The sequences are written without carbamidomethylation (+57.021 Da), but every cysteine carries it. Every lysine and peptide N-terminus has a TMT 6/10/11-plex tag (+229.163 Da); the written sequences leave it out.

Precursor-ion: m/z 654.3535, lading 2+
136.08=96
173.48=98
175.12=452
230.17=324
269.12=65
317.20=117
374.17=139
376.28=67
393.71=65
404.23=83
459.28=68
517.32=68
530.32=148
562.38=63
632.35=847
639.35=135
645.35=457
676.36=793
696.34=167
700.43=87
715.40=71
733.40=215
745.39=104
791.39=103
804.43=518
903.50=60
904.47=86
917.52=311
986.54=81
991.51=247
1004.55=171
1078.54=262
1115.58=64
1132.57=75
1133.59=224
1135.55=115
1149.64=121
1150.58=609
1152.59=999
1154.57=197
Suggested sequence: SSLDTALSER - 99%
Calculated monoisotopic mass: 1306.6931 Da | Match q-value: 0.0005 | Observed mass: 1306.692 Da | Order taken from the database: none
Annotation:
136.08=96 = n/a
173.48=98 = n/a
175.12=452 = y1+
230.17=324 = cleaved tag
269.12=65 = n/a
317.20=117 = b1+
374.17=139 = y3-NH3+
376.28=67 = n/a
393.71=65 = n/a
404.23=83 = b2+
459.28=68 = n/a
517.32=68 = b3+
530.32=148 = n/a
562.38=63 = n/a
632.35=847 = b4+
639.35=135 = n/a
645.35=457 = precursor-H2O++
676.36=793 = y6+
696.34=167 = n/a
700.43=87 = n/a
715.40=71 = n/a
733.40=215 = b5+
745.39=104 = n/a
791.39=103 = y7+
804.43=518 = b6+
903.50=60 = n/a
904.47=86 = y8+
917.52=311 = b7+
986.54=81 = b8-H2O+
991.51=247 = y9+
1004.55=171 = b8+
1078.54=262 = n/a
1115.58=64 = b9-H2O+
1132.57=75 = n/a
1133.59=224 = b9+
1135.55=115 = n/a
1149.64=121 = n/a
1150.58=609 = n/a
1152.59=999 = n/a
1154.57=197 = n/a

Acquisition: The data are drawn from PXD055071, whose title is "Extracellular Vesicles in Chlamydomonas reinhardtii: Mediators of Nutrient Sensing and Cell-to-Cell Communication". Sample source (organism): Chlamydomonas reinhardtii. Experimental condition: material: extracellular vesicles from culture medium. Cleavage enzyme: trypsin. Measured on Orbitrap Fusion (HCD).